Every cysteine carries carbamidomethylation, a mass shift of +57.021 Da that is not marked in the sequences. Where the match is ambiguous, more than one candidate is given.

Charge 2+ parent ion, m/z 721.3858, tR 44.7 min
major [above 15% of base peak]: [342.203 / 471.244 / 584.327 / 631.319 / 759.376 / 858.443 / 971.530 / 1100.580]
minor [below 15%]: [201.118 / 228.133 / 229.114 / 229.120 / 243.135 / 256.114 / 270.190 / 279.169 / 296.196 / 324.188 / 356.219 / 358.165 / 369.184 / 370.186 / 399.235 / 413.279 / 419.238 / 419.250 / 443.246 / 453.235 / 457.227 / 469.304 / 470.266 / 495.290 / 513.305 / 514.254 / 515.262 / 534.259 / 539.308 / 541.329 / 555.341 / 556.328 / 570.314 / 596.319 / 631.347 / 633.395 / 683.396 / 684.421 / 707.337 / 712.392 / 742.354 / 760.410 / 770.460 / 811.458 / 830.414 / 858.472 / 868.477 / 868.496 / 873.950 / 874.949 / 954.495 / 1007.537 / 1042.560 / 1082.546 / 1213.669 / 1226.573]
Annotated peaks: [(419.238, "y3"), (534.259, "y4"), (631.319, "y5"), (759.376, "y6"), (858.443, "y7"), (971.530, "y8"), (1100.580, "y9"), (1213.669, "y10"), (229.120, "b2"), (342.203, "b3"), (471.244, "b4"), (584.327, "b5"), (683.396, "b6"), (811.458, "b7"), (742.354, "y6-17"), (954.495, "y8-17"), (1082.546, "y9-18"), (324.188, "b3-18"), (453.235, "b4-18"), (443.246, "a4"), (712.392, "p-18(2+)"), (228.133, "VQ internal"), (243.135, "LE internal"), (356.219, "LLE internal"), (469.304, "LLEI internal")]
Suggested sequence: DLLEIVQPDRPF
Probability correct: 99%
Molecular formula: C66H104N16O20; Bonds covered: 8 of 11; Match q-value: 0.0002; From protein: NAD-specific glutamate dehydrogenase GdhZ (gdhZ, A0A0H3C571); Organism: Caulobacter vibrioides; Peptide ends: one end was not made by the enzyme; Order not fixed by the main ion series: D1-L2, R10-F12

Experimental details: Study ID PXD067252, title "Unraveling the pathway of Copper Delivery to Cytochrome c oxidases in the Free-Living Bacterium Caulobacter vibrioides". Source species: Caulobacter vibrioides NA1000. Conditions of this sample: strain: NA1000; material: whole cells. Digestion of the proteins employed trypsin. The spectra were recorded on timsTOF Pro.